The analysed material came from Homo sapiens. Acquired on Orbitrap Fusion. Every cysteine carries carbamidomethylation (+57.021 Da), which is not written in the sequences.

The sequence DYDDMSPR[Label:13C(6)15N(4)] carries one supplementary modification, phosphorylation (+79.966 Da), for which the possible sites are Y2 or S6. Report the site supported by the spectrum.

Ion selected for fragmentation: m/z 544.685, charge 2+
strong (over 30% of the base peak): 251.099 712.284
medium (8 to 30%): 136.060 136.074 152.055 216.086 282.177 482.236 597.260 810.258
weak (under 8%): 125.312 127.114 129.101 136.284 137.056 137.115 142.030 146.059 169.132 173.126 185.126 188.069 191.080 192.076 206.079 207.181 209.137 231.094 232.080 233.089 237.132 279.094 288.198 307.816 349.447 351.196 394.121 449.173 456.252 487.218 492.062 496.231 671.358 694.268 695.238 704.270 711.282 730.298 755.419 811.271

Ion evidence (b2 at 279.094, y5 at 695.238 and y6 at 810.258) fits S6, not Y2. site: S6 | peptide: DYDDMS[Phospho]PR[Label:13C(6)15N(4)].

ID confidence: 99%
Assigned peaks: 185.126 y1 | 282.177 y2 | 449.173 y3 | 695.238 y5 | 810.258 y6 | 279.094 b2 | 394.121 b3 | 351.196 y3-98 | 482.236 y4-98 | 597.260 y5-98 | 712.284 y6-98 | 251.099 a2 | 136.074 Imm-Y | 811.271 y6 13C